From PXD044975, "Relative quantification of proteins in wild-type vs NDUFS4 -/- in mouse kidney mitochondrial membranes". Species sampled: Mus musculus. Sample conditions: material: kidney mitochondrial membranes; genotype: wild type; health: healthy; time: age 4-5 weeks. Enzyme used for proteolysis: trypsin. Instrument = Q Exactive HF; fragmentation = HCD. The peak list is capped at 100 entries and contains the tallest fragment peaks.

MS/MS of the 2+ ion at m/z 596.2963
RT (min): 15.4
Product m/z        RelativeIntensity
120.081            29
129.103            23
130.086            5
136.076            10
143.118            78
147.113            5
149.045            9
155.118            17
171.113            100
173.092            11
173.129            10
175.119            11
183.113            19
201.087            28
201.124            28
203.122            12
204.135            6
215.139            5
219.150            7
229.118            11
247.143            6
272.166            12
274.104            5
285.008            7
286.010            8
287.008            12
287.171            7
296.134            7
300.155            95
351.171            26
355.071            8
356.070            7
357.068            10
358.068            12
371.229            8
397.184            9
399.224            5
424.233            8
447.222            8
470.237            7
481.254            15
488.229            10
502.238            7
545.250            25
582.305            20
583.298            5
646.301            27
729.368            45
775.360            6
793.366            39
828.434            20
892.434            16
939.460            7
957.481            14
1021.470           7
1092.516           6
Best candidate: VAEVFTGHM(ox)GK, probability 0.99
Modifications: oxidation on M9; Formula: C52H82N14O16S; Calculated monoisotopic mass: 1190.5754 Da; Precursor mass error: +2.2 ppm; Explained intensity: 78%; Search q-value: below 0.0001; Protein's organism: Mus musculus
Marked peaks: b2 = 171.113, b3 = 300.155, a2 = 143.118, y7-CH4SO = 729.368, y7 = 793.366, Imm-F = 120.081, internal-EV-CO = 201.124, internal-AE = 201.087, y6 = 646.301, y3 = 351.171, y5 = 545.250, y1-H2O = 129.103, y8-CH4SO = 828.434, y8 = 892.434, y5-CH4SO = 481.254, y9-CH4SO = 957.481, internal-EV = 229.118, internal-AE-CO = 173.092, y4 = 488.229, y7(2+) = 397.184, a4 = 371.229, internal-AEVF = 447.222, y4-CH4SO = 424.233, y3-CH4SO = 287.171, internal-TGH = 296.134, internal-VF-CO = 219.150, y9 = 1021.470, y9-H2O(2+) = 502.238, y7-H2O = 775.360, y2 = 204.135, y10 = 1092.516, internal-VF = 247.143, y1-NH3 = 130.086, b4 = 399.224, y1 = 147.113